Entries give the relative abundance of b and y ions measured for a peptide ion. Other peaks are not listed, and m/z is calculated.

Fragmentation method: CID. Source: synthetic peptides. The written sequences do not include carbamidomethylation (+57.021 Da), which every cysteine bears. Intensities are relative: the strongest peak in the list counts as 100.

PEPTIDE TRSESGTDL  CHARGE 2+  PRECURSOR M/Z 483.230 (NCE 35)
[
[247.129,12] [y2]
[258.156,5] [b2]
[345.188,2] [b3]
[348.177,2] [y3]
[405.198,3] [y4]
[417.683,58] [b8 2+]
[474.231,100] [b4]
[492.230,4] [y5]
[561.263,5] [b5]
[618.284,3] [b6]
[708.305,6] [y7]
[719.332,20] [b7]
[834.359,26] [b8]
]

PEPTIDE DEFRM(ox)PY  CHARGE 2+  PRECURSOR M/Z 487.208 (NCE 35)
[
[182.081,2] [y1]
[245.077,52] [b2]
[279.134,73] [y2]
[348.145,6] [b5 2+]
[365.173,10] [y5 2+]
[392.145,11] [b3]
[396.671,10] [b6 2+]
[426.169,12] [y3]
[429.694,9] [y6 2+]
[548.246,13] [b4]
[582.270,31] [y4]
[695.282,84] [b5]
[729.339,100] [y5]
]

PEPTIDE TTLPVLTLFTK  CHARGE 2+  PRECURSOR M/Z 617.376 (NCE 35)
[
[203.103,4] [b2]
[316.187,4] [b3]
[395.229,3] [y3]
[459.787,20] [y8 2+]
[508.313,4] [y4]
[512.308,1] [b5]
[516.329,43] [y9 2+]
[609.361,7] [y5]
[722.445,4] [y6]
[726.440,1] [b7]
[821.513,4] [y7]
[839.524,1] [b8]
[918.566,100] [y8]
[1031.650,17] [y9]
]